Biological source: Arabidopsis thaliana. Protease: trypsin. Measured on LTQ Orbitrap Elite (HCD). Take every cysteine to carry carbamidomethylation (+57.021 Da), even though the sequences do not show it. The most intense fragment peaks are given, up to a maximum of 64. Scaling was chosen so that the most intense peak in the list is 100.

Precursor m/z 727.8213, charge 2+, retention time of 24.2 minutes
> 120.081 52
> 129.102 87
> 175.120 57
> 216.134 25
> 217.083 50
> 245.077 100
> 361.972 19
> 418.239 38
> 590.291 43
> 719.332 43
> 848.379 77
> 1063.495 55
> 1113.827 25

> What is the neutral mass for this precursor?
Subtract 1.00728 from the m/z and multiply the result by 2: 1453.628 Da.

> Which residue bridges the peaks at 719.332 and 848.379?
A gap of 129.047 fits glutamate (E), residue mass 129.043.

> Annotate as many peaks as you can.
[(175.12, "y1"), (418.24, "y3"), (590.29, "y5"), (719.33, "y6"), (848.38, "y7"), (1063.50, "y9"), (245.08, "b2"), (217.08, "a2"), (216.13, "internal SK"), (120.08, "immonium F")]

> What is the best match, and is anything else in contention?
DEFSKEEGDKDR (99%)

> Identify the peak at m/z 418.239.
The signal at m/z 418.239 is annotated y3: the last 3 residues (KDR), charge 1+.

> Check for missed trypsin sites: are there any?
2 in total, after K5 and K10.

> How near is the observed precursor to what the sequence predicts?
The expected m/z is 727.8233, making the error -2.8 ppm.

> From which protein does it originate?
Endoribonuclease Dicer homolog 1 (DCL1, Q9SP32), residues 113 to 124; number of other genes with the same peptide: 2.